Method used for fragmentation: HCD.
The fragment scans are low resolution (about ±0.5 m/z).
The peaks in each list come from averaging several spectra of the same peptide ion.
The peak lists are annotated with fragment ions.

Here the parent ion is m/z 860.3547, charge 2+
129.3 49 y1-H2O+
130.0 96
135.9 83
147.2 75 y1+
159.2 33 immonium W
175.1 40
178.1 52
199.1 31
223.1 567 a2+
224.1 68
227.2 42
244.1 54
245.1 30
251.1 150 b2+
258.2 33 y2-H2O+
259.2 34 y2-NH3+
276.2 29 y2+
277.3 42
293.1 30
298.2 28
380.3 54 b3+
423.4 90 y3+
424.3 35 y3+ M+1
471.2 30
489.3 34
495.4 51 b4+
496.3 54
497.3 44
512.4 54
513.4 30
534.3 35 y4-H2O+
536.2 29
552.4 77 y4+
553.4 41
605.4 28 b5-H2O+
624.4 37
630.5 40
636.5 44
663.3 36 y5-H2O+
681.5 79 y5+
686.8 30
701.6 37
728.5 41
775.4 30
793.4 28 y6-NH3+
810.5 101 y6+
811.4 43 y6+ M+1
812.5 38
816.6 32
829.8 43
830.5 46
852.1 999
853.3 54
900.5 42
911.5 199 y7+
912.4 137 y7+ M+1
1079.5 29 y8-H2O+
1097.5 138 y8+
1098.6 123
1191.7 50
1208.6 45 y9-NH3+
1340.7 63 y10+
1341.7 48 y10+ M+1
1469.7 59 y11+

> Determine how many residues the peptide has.
A total of 13 residues.

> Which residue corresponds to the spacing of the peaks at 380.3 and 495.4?
The peaks are 115.1 apart, matching aspartate (D) with residue mass 115.0.

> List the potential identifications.
SYEDQWTEEEFEK
Assignment confidence: secure, 99%

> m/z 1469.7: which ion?
m/z 1469.7: y11+, the last 11 residues (EDQWTEEEFEK), charge 1+.

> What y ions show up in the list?
y1, y2, y3, y4, y5, y6, y7, y8, y10 and y11.